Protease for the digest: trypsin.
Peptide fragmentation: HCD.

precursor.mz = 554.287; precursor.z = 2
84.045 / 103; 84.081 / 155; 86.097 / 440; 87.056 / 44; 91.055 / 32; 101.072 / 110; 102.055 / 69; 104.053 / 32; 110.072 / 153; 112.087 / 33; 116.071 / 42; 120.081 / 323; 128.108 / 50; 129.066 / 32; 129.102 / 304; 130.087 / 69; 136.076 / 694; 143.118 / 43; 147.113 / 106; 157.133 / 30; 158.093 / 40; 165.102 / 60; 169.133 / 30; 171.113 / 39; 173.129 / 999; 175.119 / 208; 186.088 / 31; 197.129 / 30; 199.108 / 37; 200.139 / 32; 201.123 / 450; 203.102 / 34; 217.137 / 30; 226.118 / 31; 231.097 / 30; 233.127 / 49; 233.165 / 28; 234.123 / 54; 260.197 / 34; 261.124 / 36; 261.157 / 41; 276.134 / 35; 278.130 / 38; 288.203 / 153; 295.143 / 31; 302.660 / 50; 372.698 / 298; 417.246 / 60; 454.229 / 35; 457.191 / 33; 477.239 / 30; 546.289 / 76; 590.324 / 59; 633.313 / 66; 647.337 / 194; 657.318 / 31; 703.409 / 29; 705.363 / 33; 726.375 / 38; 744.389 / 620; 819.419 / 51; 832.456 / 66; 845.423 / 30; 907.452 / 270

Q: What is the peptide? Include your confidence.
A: TVYPTEELR (99%)

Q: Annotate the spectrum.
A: imm. E-H2O at 84.045; imm. L/I at 86.097; imm. E at 102.055; imm. R-NH3 at 112.087; imm. Y at 136.076; y1-NH3 at 158.093; int(PT-CO) at 171.113; a2 at 173.129; y1 at 175.119; int(PT) at 199.108; b2 at 201.123; int(TE-CO) at 203.102; int(TE) at 231.097; int(YP-CO) at 233.127; int(YP) at 261.124; y2 at 288.203; y6²⁺ at 372.698; y3 at 417.246; y7²⁺ at 454.229; int(PTEE) at 457.191; y4 at 546.289; y5 at 647.337; y6-H2O at 726.375; y6 at 744.389; y7 at 907.452

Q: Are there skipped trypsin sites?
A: Zero.

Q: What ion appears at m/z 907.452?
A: The signal at m/z 907.452 corresponds to y7, namely the last 7 residues (YPTEELR), charge 1+.

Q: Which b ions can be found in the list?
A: b2.